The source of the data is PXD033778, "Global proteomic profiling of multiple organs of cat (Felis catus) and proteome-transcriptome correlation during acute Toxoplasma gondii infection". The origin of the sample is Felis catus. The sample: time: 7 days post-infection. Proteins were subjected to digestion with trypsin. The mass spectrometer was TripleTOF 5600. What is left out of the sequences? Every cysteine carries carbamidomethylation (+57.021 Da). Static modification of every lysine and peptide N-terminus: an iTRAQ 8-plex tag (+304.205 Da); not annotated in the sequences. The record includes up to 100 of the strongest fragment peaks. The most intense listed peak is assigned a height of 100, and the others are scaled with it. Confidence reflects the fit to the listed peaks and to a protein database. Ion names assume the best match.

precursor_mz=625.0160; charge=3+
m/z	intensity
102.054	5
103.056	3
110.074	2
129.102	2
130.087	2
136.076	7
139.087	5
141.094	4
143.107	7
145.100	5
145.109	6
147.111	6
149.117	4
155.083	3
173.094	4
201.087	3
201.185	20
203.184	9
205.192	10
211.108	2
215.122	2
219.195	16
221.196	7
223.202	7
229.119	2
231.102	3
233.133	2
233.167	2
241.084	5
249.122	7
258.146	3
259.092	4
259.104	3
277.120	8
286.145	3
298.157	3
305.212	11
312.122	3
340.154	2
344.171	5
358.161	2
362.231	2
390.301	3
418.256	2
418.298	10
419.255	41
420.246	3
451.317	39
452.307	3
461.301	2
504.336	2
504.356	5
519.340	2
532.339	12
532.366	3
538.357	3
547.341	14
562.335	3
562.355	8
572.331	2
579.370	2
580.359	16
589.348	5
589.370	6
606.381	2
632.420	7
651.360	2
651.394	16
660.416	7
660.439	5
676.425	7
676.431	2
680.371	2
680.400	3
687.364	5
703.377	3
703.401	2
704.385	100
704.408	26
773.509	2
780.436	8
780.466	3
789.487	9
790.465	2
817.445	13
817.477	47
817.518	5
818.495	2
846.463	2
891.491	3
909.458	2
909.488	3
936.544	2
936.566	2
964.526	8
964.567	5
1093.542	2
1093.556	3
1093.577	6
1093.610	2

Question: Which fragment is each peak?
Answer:
102.054	imm. E
173.094	internal-EA-CO
201.087	internal-EA
229.119	internal-DL
241.084	internal-EE-H2O
249.122	internal-FE-CO
259.092	internal-EE
277.120	internal-FE
305.212	cleaved tag
419.255	b1
451.317	y1
504.336	a2
532.339	b2
562.355	y2-H2O
572.331	b3-NH3
580.359	y2
589.370	b3
651.394	y3
687.364	b4-NH3
704.385	b4
780.436	y4
817.477	b5
909.488	y5
936.544	a6
964.526	b6
1093.577	b7

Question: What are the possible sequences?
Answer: NIGDLFEEAEK (confidence 0.90)

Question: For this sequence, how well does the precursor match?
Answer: Calculated m/z: 625.0103; error: +9.1 ppm.